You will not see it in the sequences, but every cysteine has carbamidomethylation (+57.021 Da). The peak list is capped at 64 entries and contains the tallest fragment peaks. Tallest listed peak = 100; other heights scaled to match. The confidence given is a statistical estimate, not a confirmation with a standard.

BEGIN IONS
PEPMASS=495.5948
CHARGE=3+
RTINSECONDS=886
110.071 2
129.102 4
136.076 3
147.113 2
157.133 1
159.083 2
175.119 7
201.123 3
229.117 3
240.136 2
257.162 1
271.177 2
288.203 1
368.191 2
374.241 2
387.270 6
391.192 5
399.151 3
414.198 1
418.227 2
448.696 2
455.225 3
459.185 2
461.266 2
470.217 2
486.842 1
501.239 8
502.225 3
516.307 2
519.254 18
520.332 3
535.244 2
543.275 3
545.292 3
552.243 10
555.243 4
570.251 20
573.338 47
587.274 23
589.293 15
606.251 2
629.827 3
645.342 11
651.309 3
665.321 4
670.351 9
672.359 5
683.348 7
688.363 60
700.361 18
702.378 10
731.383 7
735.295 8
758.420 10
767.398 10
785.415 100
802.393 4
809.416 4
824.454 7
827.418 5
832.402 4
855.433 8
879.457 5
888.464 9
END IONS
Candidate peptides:
- KQESNLPDGEVLR - very strong, 99%
Modified residues: none
Theoretical neutral mass: 1483.7631 Da
Precursor mass error: -0.3 ppm
Explained intensity: 60%
Bond coverage: 8 of 12
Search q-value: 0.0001
From protein: Uncharacterized protein (CHLRE_06g298350v5, A8IP37)
Protein positions: 294-306
Organism: Chlamydomonas reinhardtii
Precursor neutral mass: 1483.763 Da
Labelled peaks:
| m/z | ion |
|---|---|
| 175.119 | y1 |
| 201.123 | EV-CO internal |
| 229.117 | EV internal |
| 240.136 | b2-NH3 |
| 257.162 | b2 |
| 271.177 | y2-NH3 |
| 288.203 | y2 |
| 368.191 | b3-H2O |
| 387.270 | y3 |
| 399.151 | PDGE internal |
| 455.225 | b4-H2O |
| 459.185 | QESN internal |
| 570.251 | b5-NH3 |
| 573.338 | y5 |
| 587.274 | b5 |
| 670.351 | y6-H2O |
| 688.363 | y6 |
| 700.361 | b6 |
| 767.398 | y7-H2O |
| 785.415 | y7 |

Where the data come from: Source organism: Chlamydomonas reinhardtii. Conditions of this sample: material: cells, membrane-enriched pellet; treatment: control (UV-B blocked); time: 16 h; medium: High Salt Medium. The digesting enzyme was trypsin. MS instrument: Q Exactive HF.